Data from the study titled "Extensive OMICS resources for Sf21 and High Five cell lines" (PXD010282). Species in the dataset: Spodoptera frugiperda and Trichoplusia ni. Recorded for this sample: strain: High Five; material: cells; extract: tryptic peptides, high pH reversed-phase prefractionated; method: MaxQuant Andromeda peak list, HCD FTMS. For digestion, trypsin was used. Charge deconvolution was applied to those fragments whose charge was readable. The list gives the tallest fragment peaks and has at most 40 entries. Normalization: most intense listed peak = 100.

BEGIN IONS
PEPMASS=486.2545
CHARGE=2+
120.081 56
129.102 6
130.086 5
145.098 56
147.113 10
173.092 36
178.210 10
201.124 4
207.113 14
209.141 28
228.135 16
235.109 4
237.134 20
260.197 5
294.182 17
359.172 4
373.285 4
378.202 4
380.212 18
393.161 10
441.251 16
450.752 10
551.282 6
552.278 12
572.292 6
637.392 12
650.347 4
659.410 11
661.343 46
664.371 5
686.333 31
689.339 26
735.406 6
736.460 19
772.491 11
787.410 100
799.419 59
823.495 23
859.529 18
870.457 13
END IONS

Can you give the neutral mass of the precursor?
(m/z − 1.00728) × 2 = 970.494 Da.

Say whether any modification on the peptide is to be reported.
No modifications to list.

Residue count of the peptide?
Residue count: 8.

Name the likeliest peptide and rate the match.
TALNMFFK [99%]

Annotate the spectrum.
- immonium F, 120.081
- y1-H2O, 129.102
- y1-NH3, 130.086
- a2, 145.098
- y1, 147.113
- b2, 173.092
- internal LN, 228.135
- y2, 294.182
- internal NMF, 393.161
- y3, 441.251
- y4, 572.292
- y5, 686.333
- y6, 799.419
- y7, 870.457